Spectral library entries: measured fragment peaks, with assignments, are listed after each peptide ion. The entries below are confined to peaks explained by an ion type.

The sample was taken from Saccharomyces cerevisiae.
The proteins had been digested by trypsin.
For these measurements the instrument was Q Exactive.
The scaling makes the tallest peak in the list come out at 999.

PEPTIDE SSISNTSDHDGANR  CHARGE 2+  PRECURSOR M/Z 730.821
175.072 : 211 "b2+"
270.145 : 335 "b3-H2O+"
417.221 : 999 "y4+"
532.244 : 302 "y5+"
587.243 : 387 "y11++"
669.308 : 695 "y6+"
722.305 : 277 "p-NH3++"
871.365 : 842 "y8+"
1086.445 : 363 "y10+"
1173.484 : 776 "y11+"
Probability correct: 0.99

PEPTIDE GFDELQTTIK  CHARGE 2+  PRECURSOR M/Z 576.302
84.045 : 100 "imm E-H2O"
84.081 : 556 "imm K-NH3"
86.097 : 947 "imm L/I"
88.040 : 51 "imm D"
101.071 : 54 "imm Q"
102.055 : 92 "imm E"
120.081 : 900 "imm F"
129.102 : 608 "y1-H2O+"
130.086 : 204 "y1-NH3+"
147.112 : 283 "y1+"
177.102 : 999 "a2+"
205.096 : 258 "b2+"
245.077 : 111 "internal DE"
260.196 : 65 "y2+"
320.122 : 78 "b3+"
462.291 : 95 "y4+"
573.327 : 78 "y5-NH3+"
590.347 : 216 "y5+"
703.434 : 95 "y6+"
832.468 : 202 "y7+"
929.484 : 65 "y8-H2O+"
947.495 : 267 "y8+"
Probability correct: 0.99